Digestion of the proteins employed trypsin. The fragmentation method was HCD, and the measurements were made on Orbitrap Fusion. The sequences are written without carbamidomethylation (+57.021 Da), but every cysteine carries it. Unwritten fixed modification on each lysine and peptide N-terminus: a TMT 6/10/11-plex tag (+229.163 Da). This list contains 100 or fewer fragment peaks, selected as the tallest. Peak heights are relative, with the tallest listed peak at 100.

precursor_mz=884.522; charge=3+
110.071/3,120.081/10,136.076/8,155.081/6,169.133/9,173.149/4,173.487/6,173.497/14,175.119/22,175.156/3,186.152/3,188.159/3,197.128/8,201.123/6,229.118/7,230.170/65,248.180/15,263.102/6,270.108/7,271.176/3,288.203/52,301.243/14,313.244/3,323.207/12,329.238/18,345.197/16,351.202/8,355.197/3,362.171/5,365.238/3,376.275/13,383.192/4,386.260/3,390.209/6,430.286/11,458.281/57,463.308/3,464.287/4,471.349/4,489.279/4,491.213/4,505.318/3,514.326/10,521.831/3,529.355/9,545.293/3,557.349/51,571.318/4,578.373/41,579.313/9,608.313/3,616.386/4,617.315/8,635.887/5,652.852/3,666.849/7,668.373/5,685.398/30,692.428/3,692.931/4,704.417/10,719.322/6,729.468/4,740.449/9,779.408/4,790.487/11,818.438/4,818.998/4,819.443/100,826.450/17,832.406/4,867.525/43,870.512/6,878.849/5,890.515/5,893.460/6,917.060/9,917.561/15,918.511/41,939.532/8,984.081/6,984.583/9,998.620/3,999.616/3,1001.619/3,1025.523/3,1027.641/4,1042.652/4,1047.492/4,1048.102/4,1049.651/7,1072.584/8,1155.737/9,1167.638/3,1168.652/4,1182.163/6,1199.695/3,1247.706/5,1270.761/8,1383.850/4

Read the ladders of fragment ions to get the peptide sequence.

The precursor has m/z 884.522 and charge 3+, which gives a neutral mass of 2650.544 Da.

For the y series, read from the C-terminus and start from water plus a proton (19.018):
y1 175.119: +156.101 = R
y3 390.209: +215.090 = a mass that would fit N + T, or Q + S
y4 489.279: +99.070 = V
y6 685.398: +196.119 = a mass that would fit P + V
y7 1042.652: +357.254 = K(+229.16)
y8 1155.737: +113.085 = L/I
y9 1270.761: +115.024 = D
y10 1383.850: +113.089 = L/I
Difference between MH+ and the last y ion: 1267.70 = residues not identified by this step

b ions in order from the N-terminus, measured from a proton (1.007):
b1 329.238: +328.231 = V with the terminal +229.16
b2 458.281: +129.043 = E
b3 557.349: +99.068 = V
b4 704.417: +147.068 = F
b5 819.443: +115.026 = D
b6 918.511: +99.068 = V
b8 1072.584: +154.073 = a mass that would fit G + P

Given the precursor mass, the b ion at 1072.584 and the y ion at 1383.850 break bonds that are 196.12 apart: a mass that would fit P + V

These singly charged ions give only part of the sequence: VEVFDV<gap 154.073><gap 196.12>LDLK<gap 196.119>V<gap 215.090>R. Mass does not tell L from I, so L stands for either.

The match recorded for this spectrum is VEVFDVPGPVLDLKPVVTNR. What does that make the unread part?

Gap 154.073 -> PG (154.074)
Gap 196.12 -> PV (196.121)
Gap 196.119 -> PV (196.121)
Gap 215.090 -> TN (215.091)
Peptide mass: 2650.546 Da (calculated).

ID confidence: 0.99
Identified fragments:
120.081,immonium F
155.081,int(PG)
169.133,int(VP-CO)
175.119,y1
197.128,int(VP)
201.123,int(VT)
229.118,int(EV)
230.170,whole tag
263.102,int(FD)
301.243,a1
329.238,b1
351.202,int(VPGP)
362.171,int(VFD)
390.209,y3
430.286,a2
458.281,b2
464.287,int(PGPVL)
471.349,int(LK)
489.279,y4
491.213,int(EVFD)
521.831,y7++
529.355,a3
557.349,b3
571.318,y5-NH3
578.373,y8++
579.313,int(PGPVLD)
635.887,y9++
668.373,y6-NH3
685.398,y6
692.428,y10++
692.931,y10++ 13C
704.417,b4
790.487,y12++
818.998,y13++
819.443,b5
867.525,y14++
878.849,p-NH3+++
890.515,a6
917.060,y15++
917.561,y15++ 13C
918.511,b6
984.081,b14++
984.583,b14++ 13C
1042.652,y7
1048.102,y17++
1072.584,b8
1155.737,y8
1270.761,y9
1383.850,y10